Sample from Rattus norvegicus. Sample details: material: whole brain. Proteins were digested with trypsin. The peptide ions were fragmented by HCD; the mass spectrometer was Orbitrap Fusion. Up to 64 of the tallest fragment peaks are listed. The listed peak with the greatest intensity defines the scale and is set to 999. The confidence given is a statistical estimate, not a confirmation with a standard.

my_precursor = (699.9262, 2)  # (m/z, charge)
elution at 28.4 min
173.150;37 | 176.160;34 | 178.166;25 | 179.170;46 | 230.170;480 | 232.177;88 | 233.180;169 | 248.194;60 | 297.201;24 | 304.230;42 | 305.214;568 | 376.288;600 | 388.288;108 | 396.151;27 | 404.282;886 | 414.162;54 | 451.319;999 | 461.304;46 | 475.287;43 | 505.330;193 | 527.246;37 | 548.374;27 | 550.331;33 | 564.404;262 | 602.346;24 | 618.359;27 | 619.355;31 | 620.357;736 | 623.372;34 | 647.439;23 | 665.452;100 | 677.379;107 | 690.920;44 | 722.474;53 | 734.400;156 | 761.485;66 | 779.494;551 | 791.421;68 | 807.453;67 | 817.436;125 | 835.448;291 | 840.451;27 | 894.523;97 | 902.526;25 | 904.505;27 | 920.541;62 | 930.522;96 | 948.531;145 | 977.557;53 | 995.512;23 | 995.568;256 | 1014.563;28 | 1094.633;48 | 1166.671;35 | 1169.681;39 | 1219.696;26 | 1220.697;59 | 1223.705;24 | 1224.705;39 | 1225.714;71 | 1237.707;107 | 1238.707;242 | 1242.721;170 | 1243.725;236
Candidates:
1) (tmtpro)-VTDGGTIK(tmtpro)	99%
Modifications: a TMTpro tag on the N-terminus and a TMTpro tag on K8
Order not fixed by the main ion series: none
Annotation:
305.214  cleaved tag
376.288  a1
404.282  b1
451.319  y1
505.330  b2
564.404  y2
602.346  b3-H2O
620.357  b3
647.439  y3-H2O
665.452  y3
677.379  b4
690.920  precursor-H2O++
722.474  y4
734.400  b5
761.485  y5-H2O
779.494  y5
807.453  a6
817.436  b6-H2O
835.448  b6
894.523  y6
920.541  a7
930.522  b7-H2O
948.531  b7
977.557  y7-H2O
995.568  y7